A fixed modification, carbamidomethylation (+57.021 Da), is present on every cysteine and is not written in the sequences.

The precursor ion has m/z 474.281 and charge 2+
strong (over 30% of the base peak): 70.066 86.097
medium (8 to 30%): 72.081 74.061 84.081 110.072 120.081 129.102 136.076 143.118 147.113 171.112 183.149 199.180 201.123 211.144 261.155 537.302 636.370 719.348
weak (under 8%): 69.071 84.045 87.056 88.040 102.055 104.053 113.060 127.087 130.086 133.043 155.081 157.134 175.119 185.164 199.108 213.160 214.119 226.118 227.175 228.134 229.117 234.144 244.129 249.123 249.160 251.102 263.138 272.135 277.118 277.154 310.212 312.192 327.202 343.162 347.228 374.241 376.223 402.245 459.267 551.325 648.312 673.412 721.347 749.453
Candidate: TPLVYLNK
Estimated probability: 50%
Lower-ranked matches: TPIVYLNK, probability 50%
Observed mass: 946.547 Da
Labelled peaks for the leading candidate:
imm. P 70.066
imm. V 72.081
a1 74.061
imm. K-NH3 84.081
imm. L/I 86.097
imm. N 87.056
y1-H2O 129.102
y1-NH3 130.086
imm. Y 136.076
y1 147.113
a2 171.112
internal PL-CO 183.149
internal LV-CO 185.164
b2 199.108
internal PL 211.144
internal LV 213.160
internal LN 228.134
y2-NH3 244.129
internal YL-CO 249.160
y2 261.155
internal VY 263.138
internal YL 277.154
internal PLV 310.212
b3 312.192
y3 374.241
internal LVY 376.223
y4 537.302
y5 636.370
y6 749.453

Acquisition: Sample organism: Glycine max. The peptides result from digestion with trypsin. MS instrument: Q Exactive HF.